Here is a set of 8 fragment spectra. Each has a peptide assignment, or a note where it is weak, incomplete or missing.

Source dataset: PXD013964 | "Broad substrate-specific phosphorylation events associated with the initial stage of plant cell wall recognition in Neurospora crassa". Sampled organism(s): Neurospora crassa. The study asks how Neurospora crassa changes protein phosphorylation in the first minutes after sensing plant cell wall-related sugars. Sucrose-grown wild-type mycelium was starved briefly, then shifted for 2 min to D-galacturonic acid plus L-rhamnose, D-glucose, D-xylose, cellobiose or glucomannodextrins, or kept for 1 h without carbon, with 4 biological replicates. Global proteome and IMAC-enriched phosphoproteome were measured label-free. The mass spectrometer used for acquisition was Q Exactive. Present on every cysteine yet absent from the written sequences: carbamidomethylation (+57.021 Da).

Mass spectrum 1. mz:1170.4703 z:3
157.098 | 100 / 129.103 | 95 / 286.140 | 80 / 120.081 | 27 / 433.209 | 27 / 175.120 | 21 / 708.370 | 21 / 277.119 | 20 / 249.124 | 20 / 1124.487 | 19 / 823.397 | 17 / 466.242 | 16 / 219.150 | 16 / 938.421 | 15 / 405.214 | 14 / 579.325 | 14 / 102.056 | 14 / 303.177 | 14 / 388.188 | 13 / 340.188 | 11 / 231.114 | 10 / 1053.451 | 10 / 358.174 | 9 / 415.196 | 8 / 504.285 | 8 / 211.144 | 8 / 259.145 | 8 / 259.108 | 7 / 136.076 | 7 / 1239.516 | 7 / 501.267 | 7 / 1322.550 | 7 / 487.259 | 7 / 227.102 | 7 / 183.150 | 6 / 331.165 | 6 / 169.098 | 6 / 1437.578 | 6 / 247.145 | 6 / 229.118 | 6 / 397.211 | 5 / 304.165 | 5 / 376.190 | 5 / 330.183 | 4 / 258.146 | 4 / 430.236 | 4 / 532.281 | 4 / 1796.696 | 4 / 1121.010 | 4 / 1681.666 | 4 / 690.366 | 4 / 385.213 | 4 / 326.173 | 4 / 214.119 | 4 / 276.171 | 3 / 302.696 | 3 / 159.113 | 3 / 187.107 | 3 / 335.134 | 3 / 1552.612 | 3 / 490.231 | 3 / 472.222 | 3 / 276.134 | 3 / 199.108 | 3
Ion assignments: nothing assigned
Sequence: unassigned
Measured neutral mass: 3508.389 Da

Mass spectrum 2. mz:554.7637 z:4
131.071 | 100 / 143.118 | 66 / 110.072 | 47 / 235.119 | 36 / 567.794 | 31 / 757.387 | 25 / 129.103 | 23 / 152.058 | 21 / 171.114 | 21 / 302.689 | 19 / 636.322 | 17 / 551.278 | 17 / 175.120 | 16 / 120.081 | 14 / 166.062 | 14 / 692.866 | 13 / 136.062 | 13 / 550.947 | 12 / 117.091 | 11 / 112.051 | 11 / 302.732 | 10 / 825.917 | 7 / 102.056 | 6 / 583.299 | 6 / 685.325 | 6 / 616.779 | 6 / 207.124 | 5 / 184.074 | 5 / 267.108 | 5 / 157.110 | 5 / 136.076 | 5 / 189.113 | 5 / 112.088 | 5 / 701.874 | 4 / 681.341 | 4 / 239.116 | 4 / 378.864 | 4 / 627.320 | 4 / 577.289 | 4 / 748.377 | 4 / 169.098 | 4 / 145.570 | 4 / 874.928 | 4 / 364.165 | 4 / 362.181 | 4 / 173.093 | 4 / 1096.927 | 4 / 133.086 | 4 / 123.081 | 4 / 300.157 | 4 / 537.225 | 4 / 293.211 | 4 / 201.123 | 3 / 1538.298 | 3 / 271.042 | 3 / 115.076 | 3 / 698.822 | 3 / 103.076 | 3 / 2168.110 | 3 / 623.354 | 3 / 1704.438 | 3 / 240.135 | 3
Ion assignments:
175.120: y1
616.779: y10^2
685.325: y11^2
874.928: y14^2
171.114: b2
300.157: b3
157.110: y1-H2O
537.225: y4-H2O
681.341: y6-H3PO4
636.322: y11-H3PO4^2
692.866: y12-H3PO4^2
757.387: y13-H3PO4^2
825.917: y14-H3PO4^2
567.794: b11-H2O^2
143.118: a2
364.165: internal-PHE
102.056: imm. E
110.072: imm. H
112.088: imm. R-NH3
Sequence: AVEAPHEIHPAERHSNVS[Phospho]R
P(correct): 55%
Could also be: AVEAPHEIHPAERHS[Phospho]NVSR 40%
The fragments leave the site open.
Measured neutral mass: 2215.026 Da

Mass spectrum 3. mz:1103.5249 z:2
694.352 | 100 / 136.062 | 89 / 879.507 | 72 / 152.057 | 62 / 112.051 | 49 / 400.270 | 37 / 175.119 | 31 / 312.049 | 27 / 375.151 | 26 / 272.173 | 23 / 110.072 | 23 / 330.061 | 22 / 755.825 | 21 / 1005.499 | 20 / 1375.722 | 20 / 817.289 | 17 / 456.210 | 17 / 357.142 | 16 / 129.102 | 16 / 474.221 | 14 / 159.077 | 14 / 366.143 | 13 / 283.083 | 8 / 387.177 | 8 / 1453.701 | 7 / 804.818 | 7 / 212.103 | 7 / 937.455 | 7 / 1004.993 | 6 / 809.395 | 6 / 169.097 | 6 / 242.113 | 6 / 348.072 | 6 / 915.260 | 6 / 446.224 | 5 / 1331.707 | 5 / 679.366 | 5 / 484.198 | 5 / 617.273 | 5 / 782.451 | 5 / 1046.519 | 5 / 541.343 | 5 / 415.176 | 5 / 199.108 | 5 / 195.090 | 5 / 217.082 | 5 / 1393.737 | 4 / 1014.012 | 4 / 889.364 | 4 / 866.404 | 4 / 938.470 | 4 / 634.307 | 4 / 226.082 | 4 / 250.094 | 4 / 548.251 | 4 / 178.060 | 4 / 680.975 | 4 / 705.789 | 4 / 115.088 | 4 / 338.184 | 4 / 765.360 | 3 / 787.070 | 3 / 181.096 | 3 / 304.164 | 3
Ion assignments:
175.119: y1
272.173: y2
400.270: y3
782.451: y7
879.507: y8
159.077: b2
375.151: b4
474.221: b5
1375.722: y13-H3PO4
242.113: b3-H2O
357.142: b4-H2O
456.210: b5-H2O
446.224: a5
Sequence: SATDVSTAPTQTS[Phospho]PPGLDKPR
P(correct): 95%
Calculated mass: 2205.0315 Da
Measured neutral mass: 2205.035 Da

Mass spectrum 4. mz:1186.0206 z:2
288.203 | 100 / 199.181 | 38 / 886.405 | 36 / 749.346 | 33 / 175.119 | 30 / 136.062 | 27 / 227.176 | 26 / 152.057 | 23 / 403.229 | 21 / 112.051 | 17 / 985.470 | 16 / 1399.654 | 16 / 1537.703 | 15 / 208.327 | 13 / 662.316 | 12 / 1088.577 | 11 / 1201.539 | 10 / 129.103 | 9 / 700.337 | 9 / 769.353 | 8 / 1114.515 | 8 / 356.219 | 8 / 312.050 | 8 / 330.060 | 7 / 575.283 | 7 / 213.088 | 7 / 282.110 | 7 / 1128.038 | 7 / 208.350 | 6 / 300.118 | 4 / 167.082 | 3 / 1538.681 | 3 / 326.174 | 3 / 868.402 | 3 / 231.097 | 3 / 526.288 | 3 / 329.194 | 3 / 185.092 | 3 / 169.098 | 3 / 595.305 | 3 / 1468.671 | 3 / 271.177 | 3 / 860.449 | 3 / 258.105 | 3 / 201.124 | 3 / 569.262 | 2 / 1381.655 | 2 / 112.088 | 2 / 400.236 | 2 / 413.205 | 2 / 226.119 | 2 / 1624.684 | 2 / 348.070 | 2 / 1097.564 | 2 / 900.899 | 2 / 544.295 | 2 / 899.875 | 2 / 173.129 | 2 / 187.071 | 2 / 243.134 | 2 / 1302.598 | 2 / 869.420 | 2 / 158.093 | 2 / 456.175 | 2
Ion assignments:
175.119: y1
288.203: y2
403.229: y3
575.283: y5
662.316: y6
749.346: y7
886.405: y8
985.470: y9
1114.515: y10
1201.539: y11
1302.598: y12
1399.654: y13
700.337: y13^2
227.176: b2
356.219: b3
544.295: b5
158.093: y1-NH3
271.177: y2-NH3
868.402: y8-H2O
1381.655: y13-H2O
1468.671: y14-H3PO4
526.288: b5-H2O
199.181: a2
213.088: internal-ET-H2O
231.097: internal-ET
243.134: internal-IE
112.088: imm. R-NH3
869.420: y8-H2O+i
Sequence: LIETSSSSS[Phospho]PTSEVHSSGDDLR
P(correct): 85%
Could also be: LIETSSS[Phospho]SSPTSEVHSSGDDLR 5%; LIETSSSS[Phospho]SPTSEVHSSGDDLR 5%
The fragments leave the site open.
Calculated mass: 2370.0224 Da
Measured neutral mass: 2370.027 Da

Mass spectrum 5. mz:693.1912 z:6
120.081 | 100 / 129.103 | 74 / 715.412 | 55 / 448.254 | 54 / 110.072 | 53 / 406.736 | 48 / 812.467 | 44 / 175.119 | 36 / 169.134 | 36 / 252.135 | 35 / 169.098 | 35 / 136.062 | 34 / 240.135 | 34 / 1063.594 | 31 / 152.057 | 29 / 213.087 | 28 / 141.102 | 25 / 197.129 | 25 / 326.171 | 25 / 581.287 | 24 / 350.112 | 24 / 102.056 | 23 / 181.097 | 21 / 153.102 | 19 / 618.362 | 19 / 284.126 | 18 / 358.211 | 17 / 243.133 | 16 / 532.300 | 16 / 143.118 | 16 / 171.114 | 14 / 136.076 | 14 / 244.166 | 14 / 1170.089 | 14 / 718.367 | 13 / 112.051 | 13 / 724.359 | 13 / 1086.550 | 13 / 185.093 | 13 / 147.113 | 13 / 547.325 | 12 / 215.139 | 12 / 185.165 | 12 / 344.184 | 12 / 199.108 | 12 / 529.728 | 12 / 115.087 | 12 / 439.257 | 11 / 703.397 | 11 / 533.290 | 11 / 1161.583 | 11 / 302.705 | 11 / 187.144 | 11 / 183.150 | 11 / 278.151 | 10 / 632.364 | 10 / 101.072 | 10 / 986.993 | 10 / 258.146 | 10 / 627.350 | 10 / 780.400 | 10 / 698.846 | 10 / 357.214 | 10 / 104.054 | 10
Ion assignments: nothing assigned
Sequence: no peptide assigned
Measured neutral mass: 4153.104 Da

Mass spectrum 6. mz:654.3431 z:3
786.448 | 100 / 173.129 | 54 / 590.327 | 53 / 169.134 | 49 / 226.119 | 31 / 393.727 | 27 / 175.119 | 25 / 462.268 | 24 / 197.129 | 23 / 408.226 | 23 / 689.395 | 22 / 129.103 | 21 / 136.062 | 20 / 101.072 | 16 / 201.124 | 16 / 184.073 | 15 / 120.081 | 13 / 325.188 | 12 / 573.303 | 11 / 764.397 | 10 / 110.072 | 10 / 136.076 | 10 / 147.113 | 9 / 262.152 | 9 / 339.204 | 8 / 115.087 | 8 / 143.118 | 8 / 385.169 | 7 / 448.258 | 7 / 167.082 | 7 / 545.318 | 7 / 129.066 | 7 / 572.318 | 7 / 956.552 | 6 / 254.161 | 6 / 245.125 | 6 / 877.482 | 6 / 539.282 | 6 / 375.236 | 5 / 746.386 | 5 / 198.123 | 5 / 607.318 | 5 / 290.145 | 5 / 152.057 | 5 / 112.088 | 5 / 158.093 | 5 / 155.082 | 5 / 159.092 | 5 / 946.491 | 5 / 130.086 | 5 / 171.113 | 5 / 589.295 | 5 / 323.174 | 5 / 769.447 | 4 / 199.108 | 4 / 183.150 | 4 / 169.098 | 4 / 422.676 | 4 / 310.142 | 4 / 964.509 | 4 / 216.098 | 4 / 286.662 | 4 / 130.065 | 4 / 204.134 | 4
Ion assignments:
175.119: y1
262.152: y2
375.236: y3
462.268: y4
590.327: y5
689.395: y6
786.448: y7
393.727: y7^2
956.552: y9
201.124: b2
158.093: y1-NH3
245.125: y2-NH3
572.318: y5-H2O
573.303: y5-NH3
286.662: y5-H2O^2
408.226: b4-H2O
964.509: b10-H3PO4
173.129: a2
143.118: internal-GL-CO
169.134: internal-PV-CO
171.113: internal-GL
197.129: internal-PV
198.123: internal-PQ-CO
199.108: internal-PT
216.098: internal-QS
226.119: internal-PQ
325.188: internal-PVQ
339.204: internal-LPQ
101.072: imm. Q
112.088: imm. R-NH3
Sequence: SLPQLS[Phospho]PTTGLPVQSLSR
P(correct): 75%
Could also be: SLPQLSPT[Phospho]TGLPVQSLSR 10%; SLPQLSPTT[Phospho]GLPVQSLSR 10%
The fragments leave the site open.
Measured neutral mass: 1960.007 Da

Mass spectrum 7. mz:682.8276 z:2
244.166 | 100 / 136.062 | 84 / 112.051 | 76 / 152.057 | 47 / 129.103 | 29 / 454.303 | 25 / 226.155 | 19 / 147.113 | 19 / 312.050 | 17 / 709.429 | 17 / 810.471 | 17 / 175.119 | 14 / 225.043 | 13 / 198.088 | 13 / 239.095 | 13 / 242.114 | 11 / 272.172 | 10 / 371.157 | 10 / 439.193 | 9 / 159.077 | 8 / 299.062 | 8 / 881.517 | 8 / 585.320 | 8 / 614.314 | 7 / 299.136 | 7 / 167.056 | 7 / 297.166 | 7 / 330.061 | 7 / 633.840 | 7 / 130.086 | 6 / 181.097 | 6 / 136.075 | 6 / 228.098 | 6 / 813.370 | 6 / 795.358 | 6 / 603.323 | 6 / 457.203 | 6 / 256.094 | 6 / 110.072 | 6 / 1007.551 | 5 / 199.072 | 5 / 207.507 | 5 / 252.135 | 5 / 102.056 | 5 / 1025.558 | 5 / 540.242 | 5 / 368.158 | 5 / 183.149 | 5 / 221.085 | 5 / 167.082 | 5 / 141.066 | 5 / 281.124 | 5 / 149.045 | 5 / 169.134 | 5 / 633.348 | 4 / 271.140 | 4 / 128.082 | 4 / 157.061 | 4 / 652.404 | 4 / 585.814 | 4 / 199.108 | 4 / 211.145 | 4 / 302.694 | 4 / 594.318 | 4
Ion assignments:
147.113: y1
244.166: y2
454.303: y4
652.404: y6
709.429: y7
810.471: y8
881.517: y9
1025.558: y11
159.077: b2
129.103: y1-H2O
130.086: y1-NH3
226.155: y2-H2O
1007.551: y11-H2O
141.066: b2-H2O
242.114: b3-H3PO4
299.136: b4-H3PO4
457.203: b6-H3PO4
813.370: b10-H3PO4
633.840: parent-H3PO4^2
Sequence: TGT[Phospho]GSATGPTPLPK
P(correct): 60%
Could also be: TGTGS[Phospho]ATGPTPLPK 20%; T[Phospho]GTGSATGPTPLPK 15%
The fragments leave the site open.
Measured neutral mass: 1363.641 Da

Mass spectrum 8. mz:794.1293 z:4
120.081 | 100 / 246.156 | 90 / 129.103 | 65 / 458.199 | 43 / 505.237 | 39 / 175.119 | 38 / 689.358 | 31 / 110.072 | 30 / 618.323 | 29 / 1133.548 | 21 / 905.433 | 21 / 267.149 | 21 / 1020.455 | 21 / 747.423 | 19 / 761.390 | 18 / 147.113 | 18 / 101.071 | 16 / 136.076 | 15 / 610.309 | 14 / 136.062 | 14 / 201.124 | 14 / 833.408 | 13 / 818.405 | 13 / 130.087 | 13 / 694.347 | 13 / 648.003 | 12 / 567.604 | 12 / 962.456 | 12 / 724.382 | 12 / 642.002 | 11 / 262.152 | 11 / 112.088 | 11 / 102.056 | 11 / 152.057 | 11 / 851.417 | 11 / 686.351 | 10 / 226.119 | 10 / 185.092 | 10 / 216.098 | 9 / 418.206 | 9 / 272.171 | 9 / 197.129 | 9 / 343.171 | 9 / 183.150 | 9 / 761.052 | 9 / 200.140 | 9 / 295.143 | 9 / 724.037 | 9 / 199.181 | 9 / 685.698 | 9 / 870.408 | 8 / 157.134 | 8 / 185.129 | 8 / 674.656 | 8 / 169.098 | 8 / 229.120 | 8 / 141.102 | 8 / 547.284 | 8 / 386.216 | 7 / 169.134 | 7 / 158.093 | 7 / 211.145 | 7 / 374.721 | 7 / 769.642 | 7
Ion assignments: nothing assigned
Sequence: no confident match
Measured neutral mass: 3172.488 Da